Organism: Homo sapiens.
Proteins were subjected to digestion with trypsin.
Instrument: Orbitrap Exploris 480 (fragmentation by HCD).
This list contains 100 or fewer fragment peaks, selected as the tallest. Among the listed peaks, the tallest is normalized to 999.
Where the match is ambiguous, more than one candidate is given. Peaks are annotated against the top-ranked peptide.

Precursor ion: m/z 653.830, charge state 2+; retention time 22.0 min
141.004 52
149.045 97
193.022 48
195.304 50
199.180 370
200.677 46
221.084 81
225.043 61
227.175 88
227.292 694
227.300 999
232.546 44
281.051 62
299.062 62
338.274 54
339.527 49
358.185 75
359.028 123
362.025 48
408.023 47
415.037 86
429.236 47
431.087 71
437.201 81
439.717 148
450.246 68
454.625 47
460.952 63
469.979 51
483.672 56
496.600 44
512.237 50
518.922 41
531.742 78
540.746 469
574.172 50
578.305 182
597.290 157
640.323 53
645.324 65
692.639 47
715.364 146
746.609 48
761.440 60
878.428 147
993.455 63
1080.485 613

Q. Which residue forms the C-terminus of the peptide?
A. Residue: arginine (R).

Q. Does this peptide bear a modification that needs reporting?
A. No modification to report.

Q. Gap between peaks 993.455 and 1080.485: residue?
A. The gap is 87.030, which matches serine (S), residue mass 87.032.

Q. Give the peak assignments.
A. y3 = 450.246 | y4 = 578.305 | y5 = 715.364 | y5++ = 358.185 | y6 = 878.428 | y6++ = 439.717 | y7 = 993.455 | y8 = 1080.485 | y8++ = 540.746 | y9++ = 597.290 | b2 = 227.175 | b4 = 429.236 | y8-H2O++ = 531.742 | a2 = 199.180 | p-NH3++ = 645.324

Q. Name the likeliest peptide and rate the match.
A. IISDYHQQFR
Assignment confidence: high

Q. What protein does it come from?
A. Apolipoprotein B-100 (APOB, P04114), residues 4487 to 4496.

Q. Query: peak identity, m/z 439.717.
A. Identity of m/z 439.717: y6++ - the last 6 residues (YHQQFR), charge 2+.

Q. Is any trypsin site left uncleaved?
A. None were missed.

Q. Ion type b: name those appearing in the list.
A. b2 and b4.